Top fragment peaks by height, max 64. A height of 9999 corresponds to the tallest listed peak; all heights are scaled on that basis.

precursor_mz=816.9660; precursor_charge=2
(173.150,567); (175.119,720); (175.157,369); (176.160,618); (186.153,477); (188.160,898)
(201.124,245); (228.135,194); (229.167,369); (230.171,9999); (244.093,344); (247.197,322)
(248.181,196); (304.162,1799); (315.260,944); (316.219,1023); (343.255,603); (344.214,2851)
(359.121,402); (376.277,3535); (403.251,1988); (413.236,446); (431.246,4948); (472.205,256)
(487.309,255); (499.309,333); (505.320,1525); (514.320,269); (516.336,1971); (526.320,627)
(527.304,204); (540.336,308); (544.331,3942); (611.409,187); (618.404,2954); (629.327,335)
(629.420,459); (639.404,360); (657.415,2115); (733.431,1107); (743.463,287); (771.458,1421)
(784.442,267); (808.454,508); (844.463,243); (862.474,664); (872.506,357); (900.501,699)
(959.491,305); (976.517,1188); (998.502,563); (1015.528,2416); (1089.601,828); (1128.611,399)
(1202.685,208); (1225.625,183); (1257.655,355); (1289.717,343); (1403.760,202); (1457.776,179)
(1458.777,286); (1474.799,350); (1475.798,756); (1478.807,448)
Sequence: (tmt)-NSLLNEDLEK(tmt), confident
Chemical formula: C65[13C]8H123N15[15N]2O24
Precursor error: +2.4 ppm
Matched intensity: 81%
Backbone bonds with an ion: 9 of 9
Protein: Protein kinase C and casein kinase substrate in neurons protein 1 (Pacsin1, Q61644)
Residues: 100-109
Measured neutral mass: 1631.917 Da
Residues the ladder does not order: none
Peak assignments: [(230.171, "whole tag"), (431.246, "b2"), (544.331, "b3"), (376.277, "y1"), (618.404, "y3"), (344.214, "b1"), (1015.528, "b7"), (657.415, "b4"), (403.251, "a2"), (516.336, "a3"), (505.320, "y2"), (771.458, "b5"), (976.517, "y6"), (733.431, "y4"), (316.219, "a1"), (1089.601, "y7"), (900.501, "b6"), (862.474, "y5"), (526.320, "b3-H2O"), (998.502, "b7-NH3"), (808.454, "precursor-NH3++"), (629.420, "a4"), (413.236, "b2-H2O"), (359.121, "NED internal"), (1128.611, "b8"), (639.404, "b4-H2O"), (872.506, "a6"), (1257.655, "b9"), (244.093, "NE internal"), (1289.717, "y9"), (959.491, "y6-NH3"), (743.463, "a5"), (472.205, "LNED internal"), (487.309, "y2-H2O"), (201.124, "SL internal"), (844.463, "y5-H2O"), (1202.685, "y8"), (527.304, "b3-NH3"), (228.135, "LN internal")]

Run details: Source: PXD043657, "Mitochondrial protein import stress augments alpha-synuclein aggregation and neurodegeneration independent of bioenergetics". Sampled organism(s): Mus musculus. Sample conditions: material: spinal cord, Triton X-100 insoluble fraction; extract: 0.5% Triton X-100 insoluble fraction. Digestion: trypsin. Which instrument? Orbitrap Fusion Lumos.